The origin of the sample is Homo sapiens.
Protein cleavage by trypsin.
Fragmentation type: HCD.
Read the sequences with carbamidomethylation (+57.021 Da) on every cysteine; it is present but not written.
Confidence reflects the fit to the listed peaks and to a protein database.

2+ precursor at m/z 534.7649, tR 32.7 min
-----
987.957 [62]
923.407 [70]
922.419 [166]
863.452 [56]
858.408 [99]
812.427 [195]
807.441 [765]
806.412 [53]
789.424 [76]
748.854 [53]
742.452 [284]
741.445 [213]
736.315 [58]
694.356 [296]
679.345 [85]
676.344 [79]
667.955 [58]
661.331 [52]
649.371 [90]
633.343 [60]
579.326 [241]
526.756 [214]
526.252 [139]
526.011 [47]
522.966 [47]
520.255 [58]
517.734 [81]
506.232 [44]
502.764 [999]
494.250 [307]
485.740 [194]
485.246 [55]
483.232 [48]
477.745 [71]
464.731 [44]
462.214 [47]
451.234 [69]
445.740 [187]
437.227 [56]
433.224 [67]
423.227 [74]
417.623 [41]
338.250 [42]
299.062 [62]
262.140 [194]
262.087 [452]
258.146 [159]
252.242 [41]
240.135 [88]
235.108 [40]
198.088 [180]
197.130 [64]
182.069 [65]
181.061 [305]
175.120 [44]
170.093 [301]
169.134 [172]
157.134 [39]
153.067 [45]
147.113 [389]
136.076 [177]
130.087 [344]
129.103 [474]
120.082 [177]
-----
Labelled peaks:
147.113	y(1)
423.227	y(3)
579.326	y(4)
694.356	y(5)
807.441	y(6)
477.745	y(7) 2+
262.087	b(2)
922.419	b(7)
129.103	y(1)-H2O
130.087	y(1)-NH3
258.146	y(2)-H2O
676.344	y(5)-H2O
789.424	y(6)-H2O
445.740	y(7)-CH4SO 2+
198.088	b(2)-CH4SO
502.764	precursor-CH4SO 2+
526.252	precursor-NH3 2+
433.224	internal RFE
120.082	immonium F
Peptide call: NM[Oxidation]LDRFEK (prob. 99%)
Modifications: oxidation on M2
Calculated monoisotopic mass: 1067.5070 Da
Precursor error: +7.7 ppm
Source protein: KxDL motif-containing protein 1 (KXD1, Q9BQD3)
Protein positions: 33-40
Stretches of unproven order: F6-E7